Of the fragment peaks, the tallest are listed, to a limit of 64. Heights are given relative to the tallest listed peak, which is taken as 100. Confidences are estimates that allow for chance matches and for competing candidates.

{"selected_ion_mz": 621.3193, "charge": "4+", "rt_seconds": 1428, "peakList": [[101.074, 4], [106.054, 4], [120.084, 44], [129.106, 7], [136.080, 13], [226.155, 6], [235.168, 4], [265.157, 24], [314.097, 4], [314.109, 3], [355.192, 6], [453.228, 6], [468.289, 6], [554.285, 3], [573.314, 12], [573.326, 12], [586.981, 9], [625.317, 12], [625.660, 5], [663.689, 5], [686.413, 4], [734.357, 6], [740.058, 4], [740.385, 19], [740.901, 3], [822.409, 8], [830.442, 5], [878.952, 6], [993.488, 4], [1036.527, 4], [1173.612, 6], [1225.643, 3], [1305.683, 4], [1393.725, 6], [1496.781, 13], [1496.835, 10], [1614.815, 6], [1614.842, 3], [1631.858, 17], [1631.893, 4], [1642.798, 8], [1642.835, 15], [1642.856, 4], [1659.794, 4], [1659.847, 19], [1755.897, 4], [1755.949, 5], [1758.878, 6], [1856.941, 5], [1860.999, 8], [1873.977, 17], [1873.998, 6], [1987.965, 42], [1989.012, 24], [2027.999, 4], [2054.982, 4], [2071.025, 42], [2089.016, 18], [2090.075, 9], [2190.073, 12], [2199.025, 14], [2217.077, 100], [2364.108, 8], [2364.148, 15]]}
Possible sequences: {"SRPGRGEPRFISVGYVDDTQFV": "highly likely"}
Calculated mass: 2481.2401 Da
Mass error: +3.2 ppm
Bond coverage: 8 of 21
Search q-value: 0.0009
Measured neutral mass: 2481.248 Da
Order not fixed by the main ion series: S1-E7, P8-G14, F21-V22
Peak identities: imm. F = 120.084; y2 = 265.157; b18 = 1989.012; b7 = 740.385; b15 = 1659.847; b17 = 1873.977; b15-NH3 = 1642.835; b17+++ = 625.317; b14 = 1496.835; b16+++ = 586.981; b19 = 2090.075; b15++ = 830.442; b17-NH3 = 1856.941; b19-H2O++ = 1036.527; a15 = 1631.893

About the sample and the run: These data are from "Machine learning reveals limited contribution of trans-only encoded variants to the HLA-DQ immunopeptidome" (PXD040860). The sample was obtained from Homo sapiens. Recorded for this sample: run type: fraction series; strain: IHW09084; material: HLA-homozygous B lymphoblastoid cells; medium: RPMI with 15% fetal bovine serum and sodium pyruvate; extract: HLA-DQ-bound peptides (SPVL3 antibody affinity eluate); fraction: RP-HPLC fraction 23. Take into account that no protease digestion was applied to these peptides. The peptides were measured on TripleTOF 5600.